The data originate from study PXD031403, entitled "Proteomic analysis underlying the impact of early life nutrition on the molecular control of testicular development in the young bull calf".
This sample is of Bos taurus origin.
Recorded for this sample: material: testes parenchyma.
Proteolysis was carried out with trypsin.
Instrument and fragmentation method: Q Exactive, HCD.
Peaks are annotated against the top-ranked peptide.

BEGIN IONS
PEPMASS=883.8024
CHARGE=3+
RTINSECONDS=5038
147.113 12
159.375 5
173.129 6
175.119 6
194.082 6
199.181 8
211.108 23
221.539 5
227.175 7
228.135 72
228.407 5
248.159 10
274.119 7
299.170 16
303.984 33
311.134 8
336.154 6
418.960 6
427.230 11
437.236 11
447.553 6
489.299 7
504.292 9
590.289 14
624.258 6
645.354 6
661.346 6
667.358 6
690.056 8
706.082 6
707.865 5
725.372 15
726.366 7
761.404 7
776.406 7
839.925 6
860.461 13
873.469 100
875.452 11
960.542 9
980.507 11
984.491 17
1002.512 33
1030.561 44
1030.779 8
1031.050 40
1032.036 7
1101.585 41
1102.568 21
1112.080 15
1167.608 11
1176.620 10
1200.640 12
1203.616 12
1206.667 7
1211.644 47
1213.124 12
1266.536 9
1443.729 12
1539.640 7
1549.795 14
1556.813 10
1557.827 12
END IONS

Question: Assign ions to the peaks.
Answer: 147.113: y_1; 248.159: y_2; 489.299: y_4; 776.406: y_7; 873.469: y_8; 437.236: y_8^2; 1002.512: y_9; 1101.585: y_10; 1200.640: y_11; 1443.729: y_13; 1556.813: y_14; 1030.561: y_19^2; 1112.080: y_20^2; 1211.644: y_22^2; 228.135: b_2; 299.170: b_3; 427.230: b_4; 590.289: b_5; 980.507: b_9; 1206.667: b_11; 725.372: b_13^2; 984.491: y_9-H2O; 1167.608: y_21-NH3^2; 211.108: b_2-NH3; 726.366: b_7-H2O; 199.181: int II-CO; 227.175: int II; 504.292: int PGVHI; 1557.827: y_14 M+1

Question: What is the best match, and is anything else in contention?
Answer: VQAQYPGVHIINEVVEPSAEQITK
Estimated probability: 0.99

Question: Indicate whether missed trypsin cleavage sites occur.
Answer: Zero.

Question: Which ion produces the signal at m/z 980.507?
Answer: mz=980.507; ion=b_9; description=the first 9 residues (VQAQYPGVH), charge 1+